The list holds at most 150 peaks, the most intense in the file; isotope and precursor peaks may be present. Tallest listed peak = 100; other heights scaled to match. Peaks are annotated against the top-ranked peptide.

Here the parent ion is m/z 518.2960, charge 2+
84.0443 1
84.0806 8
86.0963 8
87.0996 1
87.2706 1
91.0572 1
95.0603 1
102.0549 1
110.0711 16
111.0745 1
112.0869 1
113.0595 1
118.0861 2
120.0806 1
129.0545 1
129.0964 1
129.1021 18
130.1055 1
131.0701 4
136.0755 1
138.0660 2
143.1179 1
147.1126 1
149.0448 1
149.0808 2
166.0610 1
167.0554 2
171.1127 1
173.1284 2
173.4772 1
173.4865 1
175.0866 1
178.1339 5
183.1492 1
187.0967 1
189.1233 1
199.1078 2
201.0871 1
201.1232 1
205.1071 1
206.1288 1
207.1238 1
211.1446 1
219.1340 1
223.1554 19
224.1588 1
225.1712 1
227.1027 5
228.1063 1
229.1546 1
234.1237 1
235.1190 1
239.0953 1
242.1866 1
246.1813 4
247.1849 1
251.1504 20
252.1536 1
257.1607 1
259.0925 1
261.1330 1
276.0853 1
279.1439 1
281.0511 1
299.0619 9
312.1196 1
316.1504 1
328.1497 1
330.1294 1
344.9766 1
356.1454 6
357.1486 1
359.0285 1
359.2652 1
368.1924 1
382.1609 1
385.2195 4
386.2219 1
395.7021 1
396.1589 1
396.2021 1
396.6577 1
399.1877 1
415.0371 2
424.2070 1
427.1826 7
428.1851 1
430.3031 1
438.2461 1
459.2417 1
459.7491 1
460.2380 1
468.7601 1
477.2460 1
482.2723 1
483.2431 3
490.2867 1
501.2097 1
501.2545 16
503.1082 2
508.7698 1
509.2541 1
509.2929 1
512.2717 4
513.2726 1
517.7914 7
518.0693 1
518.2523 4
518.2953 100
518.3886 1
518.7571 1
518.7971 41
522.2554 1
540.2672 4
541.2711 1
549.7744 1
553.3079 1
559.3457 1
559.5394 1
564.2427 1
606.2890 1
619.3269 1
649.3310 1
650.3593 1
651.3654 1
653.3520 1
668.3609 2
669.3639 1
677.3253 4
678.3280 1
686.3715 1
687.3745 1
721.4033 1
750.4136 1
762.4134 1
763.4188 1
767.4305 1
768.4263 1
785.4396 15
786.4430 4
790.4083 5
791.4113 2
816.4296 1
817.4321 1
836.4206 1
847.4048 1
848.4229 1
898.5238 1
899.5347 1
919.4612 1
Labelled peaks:
| m/z | ion |
|---|---|
| 84.0443 | immonium E-H2O |
| 84.0806 | immonium K-NH3 |
| 86.0963 | immonium L/I |
| 87.0996 | immonium L/I M+1 |
| 102.0549 | immonium E |
| 110.0711 | immonium H |
| 111.0745 | immonium H M+1 |
| 118.0861 | y1 |
| 223.1554 | a2 |
| 224.1588 | a2 M+1 |
| 229.1546 | y2-NH3 |
| 246.1813 | y2 |
| 247.1849 | y2 M+1 |
| 251.1504 | b2 |
| 252.1536 | b2 M+1 |
| 312.1196 | internal-EEA-H2O |
| 330.1294 | internal-EEA |
| 356.1454 | internal-PEE |
| 357.1486 | internal-PEE M+1 |
| 359.2652 | y3 |
| 427.1826 | internal-PEEA |
| 428.1851 | internal-PEEA M+1 |
| 430.3031 | y4 |
| 477.2460 | b4 |
| 509.2929 | precursor-H2O^2+ |
| 518.2953 | precursor^2+ |
| 518.7971 | precursor^2+ M+1 |
| 540.2672 | internal-PEEAL |
| 541.2711 | internal-PEEAL M+1 |
| 559.3457 | y5 |
| 606.2890 | b5 |
| 649.3310 | a6 |
| 668.3609 | internal-PEEALK |
| 669.3639 | internal-PEEALK M+1 |
| 677.3253 | b6 |
| 678.3280 | b6 M+1 |
| 762.4134 | a7 |
| 763.4188 | a7 M+1 |
| 767.4305 | y7-H2O |
| 785.4396 | y7 |
| 786.4430 | y7 M+1 |
| 790.4083 | b7 |
| 791.4113 | b7 M+1 |
| 898.5238 | y8 |
| 899.5347 | y8 M+1 |
Sequence: HLPEEALKV
Conf.: very high
Modified residues: none | Error: +1.4 ppm | Share of listed intensity explained: 66% | Backbone bonds with an ion: 7 of 8 | Source protein: Centrosome-associated protein ALMS1 (ALMS1, Q8TCU4) | Taxon: Homo sapiens | Order not fixed by the main ion series: P3-E4

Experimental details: The origin of the sample is Homo sapiens. Recorded for this sample: run type: fraction series; strain: SK-N-MC expressing HLA-A*02:01; material: cells; health: Ewing sarcoma; treatment: interferon gamma; dose: 100 IU/mL; time: 24 h; extract: HLA class I peptides (bb7.2 immunoprecipitation); fraction: 8. No digest: the peptides were measured without adding a protease. Which instrument and fragmentation? Orbitrap Fusion and HCD.